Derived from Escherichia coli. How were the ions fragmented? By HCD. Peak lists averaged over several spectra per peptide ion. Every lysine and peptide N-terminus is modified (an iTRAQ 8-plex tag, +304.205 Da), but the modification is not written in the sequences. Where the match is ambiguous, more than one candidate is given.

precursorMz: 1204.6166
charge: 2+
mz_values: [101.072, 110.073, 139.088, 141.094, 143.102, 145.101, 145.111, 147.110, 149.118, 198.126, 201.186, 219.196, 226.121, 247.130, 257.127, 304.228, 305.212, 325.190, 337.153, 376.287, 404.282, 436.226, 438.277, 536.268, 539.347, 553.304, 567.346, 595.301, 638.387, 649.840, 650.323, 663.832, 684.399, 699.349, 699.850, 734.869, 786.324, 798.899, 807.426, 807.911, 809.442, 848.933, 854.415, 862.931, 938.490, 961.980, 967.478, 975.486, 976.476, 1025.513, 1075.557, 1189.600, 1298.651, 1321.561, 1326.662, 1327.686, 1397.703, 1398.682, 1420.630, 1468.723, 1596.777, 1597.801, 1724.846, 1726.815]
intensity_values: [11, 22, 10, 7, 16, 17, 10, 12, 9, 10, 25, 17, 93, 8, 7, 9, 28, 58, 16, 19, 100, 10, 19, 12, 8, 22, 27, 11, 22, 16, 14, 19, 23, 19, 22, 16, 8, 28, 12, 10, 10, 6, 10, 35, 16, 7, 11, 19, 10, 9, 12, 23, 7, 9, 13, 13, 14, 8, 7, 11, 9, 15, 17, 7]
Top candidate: VYAGNEHNHAAQQPQVLDI
Est. probability: 99%
PTMs: only the fixed ones | Chemical formula: C98[13C]7H162N31[15N]O33 | Cleavages seen: 14 of 18 | Taxon: Escherichia coli
Peak identities: 247.13 = y2 | 684.40 = y6 | 404.28 = b1 | 567.35 = b2 | 638.39 = b3 | 809.44 = b5 | 938.49 = b6 | 1075.56 = b7 | 1189.60 = b8 | 1326.66 = b9 | 663.83 = b9(2+) | 1397.70 = b10 | 699.35 = b10(2+) | 1468.72 = b11 | 734.87 = b11(2+) | 1596.78 = b12 | 798.90 = b12(2+) | 1724.85 = b13 | 862.93 = b13(2+) | 975.49 = b15(2+) | 854.42 = b13-NH3(2+) | 376.29 = a1 | 539.35 = a2 | 1298.65 = a9 | 198.13 = internal-QP-CO | 226.12 = internal-QP | 257.13 = internal-QQ | 325.19 = internal-PQV | 438.28 = internal-PQVL | 553.30 = internal-PQVLD | 101.07 = Q immonium | 110.07 = H immonium | 305.21 = whole tag | 699.85 = b10(2+) isotope | 1327.69 = b9 isotope | 1597.80 = b12 isotope